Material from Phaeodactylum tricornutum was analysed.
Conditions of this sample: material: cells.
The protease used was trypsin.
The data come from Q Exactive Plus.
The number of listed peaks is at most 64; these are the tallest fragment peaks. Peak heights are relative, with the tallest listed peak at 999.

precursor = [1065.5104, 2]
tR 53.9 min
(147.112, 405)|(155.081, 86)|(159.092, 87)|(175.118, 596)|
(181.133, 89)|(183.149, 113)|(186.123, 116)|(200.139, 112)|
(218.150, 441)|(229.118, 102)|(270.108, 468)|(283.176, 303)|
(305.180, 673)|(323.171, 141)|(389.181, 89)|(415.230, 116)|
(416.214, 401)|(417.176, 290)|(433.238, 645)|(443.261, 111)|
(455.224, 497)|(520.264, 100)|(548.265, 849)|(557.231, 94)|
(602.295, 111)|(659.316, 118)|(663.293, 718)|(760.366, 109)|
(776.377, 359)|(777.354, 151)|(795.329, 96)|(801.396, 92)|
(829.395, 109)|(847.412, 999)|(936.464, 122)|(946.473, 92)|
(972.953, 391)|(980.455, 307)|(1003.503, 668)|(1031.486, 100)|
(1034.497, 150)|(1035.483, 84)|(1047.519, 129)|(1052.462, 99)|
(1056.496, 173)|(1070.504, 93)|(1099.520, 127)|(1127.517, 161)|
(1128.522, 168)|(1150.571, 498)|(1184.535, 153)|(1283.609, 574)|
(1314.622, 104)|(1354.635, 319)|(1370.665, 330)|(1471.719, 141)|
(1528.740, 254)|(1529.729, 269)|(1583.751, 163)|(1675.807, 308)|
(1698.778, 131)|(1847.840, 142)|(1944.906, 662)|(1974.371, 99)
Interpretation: (cam)-KPGDFGTGYFGVALDDQSAK (favoured, 80%); or K(cam)PGDFGTGYFGVALDDQSAK (outside chance, 5%)
The peaks do not settle the modification site.
Protein's organism: Phaeodactylum tricornutum
Assigned peaks for the leading candidate: 147.112: y1, 155.081: int(PG), 186.123: b1, 200.139: y2-18, 218.150: y2, 229.118: int(LD), 270.108: int(PGD), 283.176: b2, 305.180: y3, 323.171: b3-17, 415.230: y4-18, 416.214: y4-17, 417.176: int(PGDF), 433.238: y4, 455.224: b4, 548.265: y5, 602.295: b5, 659.316: b6, 663.293: y6, 760.366: b7, 776.377: y7, 829.395: y8-18, 847.412: y8, 946.473: y9, 972.953: y19^2, 980.455: b9, 1003.503: y10, 1056.496: prec-18^2, 1099.520: a10, 1127.517: b10, 1128.522: b10+i, 1150.571: y11, 1184.535: b11, 1283.609: b12, 1354.635: b13, 1370.665: y13, 1471.719: y14, 1528.740: y15, 1675.807: y16, 1847.840: y18, 1944.906: y19